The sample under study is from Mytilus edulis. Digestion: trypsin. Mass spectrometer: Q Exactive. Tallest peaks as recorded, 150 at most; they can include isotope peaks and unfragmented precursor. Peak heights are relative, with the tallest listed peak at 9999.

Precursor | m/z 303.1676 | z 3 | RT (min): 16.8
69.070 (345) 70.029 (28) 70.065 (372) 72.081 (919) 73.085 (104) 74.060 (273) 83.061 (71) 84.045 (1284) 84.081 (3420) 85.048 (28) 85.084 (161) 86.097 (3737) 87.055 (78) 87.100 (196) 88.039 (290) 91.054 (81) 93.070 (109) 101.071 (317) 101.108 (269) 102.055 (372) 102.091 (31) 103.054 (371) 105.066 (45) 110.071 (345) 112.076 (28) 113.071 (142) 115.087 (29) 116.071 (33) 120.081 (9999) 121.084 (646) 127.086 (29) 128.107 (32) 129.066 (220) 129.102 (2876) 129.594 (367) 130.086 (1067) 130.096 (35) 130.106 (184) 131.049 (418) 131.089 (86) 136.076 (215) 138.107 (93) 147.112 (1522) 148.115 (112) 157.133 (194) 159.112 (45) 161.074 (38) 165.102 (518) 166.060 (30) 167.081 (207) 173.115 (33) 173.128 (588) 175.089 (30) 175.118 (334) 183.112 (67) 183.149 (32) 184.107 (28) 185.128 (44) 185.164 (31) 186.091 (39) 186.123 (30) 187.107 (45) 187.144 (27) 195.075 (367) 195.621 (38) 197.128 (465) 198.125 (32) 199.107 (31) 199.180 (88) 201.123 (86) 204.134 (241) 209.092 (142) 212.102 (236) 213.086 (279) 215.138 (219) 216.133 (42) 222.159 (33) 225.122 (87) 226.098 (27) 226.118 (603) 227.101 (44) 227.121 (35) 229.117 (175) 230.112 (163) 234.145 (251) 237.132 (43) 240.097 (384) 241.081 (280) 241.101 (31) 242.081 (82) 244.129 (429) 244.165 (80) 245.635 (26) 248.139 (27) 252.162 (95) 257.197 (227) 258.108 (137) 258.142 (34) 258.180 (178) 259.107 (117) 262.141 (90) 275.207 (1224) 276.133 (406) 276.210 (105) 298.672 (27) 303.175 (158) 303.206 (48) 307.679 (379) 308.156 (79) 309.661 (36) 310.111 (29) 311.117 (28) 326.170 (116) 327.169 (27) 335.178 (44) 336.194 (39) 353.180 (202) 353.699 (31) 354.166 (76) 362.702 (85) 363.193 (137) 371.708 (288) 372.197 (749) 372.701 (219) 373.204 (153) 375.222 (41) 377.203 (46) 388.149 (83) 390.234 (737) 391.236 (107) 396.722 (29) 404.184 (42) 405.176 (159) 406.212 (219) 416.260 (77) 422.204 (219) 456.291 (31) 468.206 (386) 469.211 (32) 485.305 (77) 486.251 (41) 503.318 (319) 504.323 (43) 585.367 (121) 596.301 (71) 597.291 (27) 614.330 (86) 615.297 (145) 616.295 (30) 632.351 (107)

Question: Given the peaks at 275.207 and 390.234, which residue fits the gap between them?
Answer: The residue matching the gap of 115.027 is aspartate (D), residue mass 115.027.

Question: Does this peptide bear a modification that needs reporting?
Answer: No, none to report.

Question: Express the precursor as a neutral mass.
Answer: First m/z − 1.00728, then × 3: 906.481 Da.

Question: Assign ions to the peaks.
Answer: y1 +K 147.112 | y1^2+ 74.060 | y2 +K 275.207 | y2^2+ 138.107 | y3 +D 390.234 | y3^2+ 195.621 | y4 +I 503.318 | y4^2+ 252.162 | b2 +FQ 276.133 | b3 +E 405.176 | y1-H2O 129.102 | y1-NH3 130.086 | y2-H2O 257.197 | y2-NH3 258.180 | y2-NH3^2+ 129.594 | y3-NH3^2+ 187.107 | y4-H2O 485.305 | y5-H2O^2+ 307.679 | y6-H2O^2+ 371.708 | y6-NH3^2+ 372.197 | b2-NH3 259.107 | b3-NH3 388.149 | a2 248.139 | int. ID-CO 201.123 | int. DK-CO 216.133 | int. ID 229.117 | int. QE-CO 230.112 | int. QE-H2O 240.097 | int. DK 244.129 | int. QE 258.108 | int. EIDK 486.251 | imm(E-H2O) 84.045 | imm(K-NH3) 84.081 | imm(L/I) 86.097 | imm(D) 88.039 | imm(Q) 101.071 | imm(K) 101.108 | imm(E) 102.055 | imm(F) 120.081 | imm(E-H2O) isotope 85.048 | imm(K-NH3) isotope 85.084 | imm(L/I) isotope 87.100 | imm(F) isotope 121.084 | y2-NH3^2+ isotope 130.096 | y1 isotope 148.115 | int. QE-H2O isotope 241.101 | y2 isotope 276.210 | y6-NH3^2+ isotope 372.701 | y6-NH3^2+ 2nd isotope 373.204 | y3 isotope 391.236 | y4 isotope 504.323

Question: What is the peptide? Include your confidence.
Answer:
- FQEIDKK | 0.99

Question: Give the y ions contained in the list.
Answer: y1, y2, y3 and y4.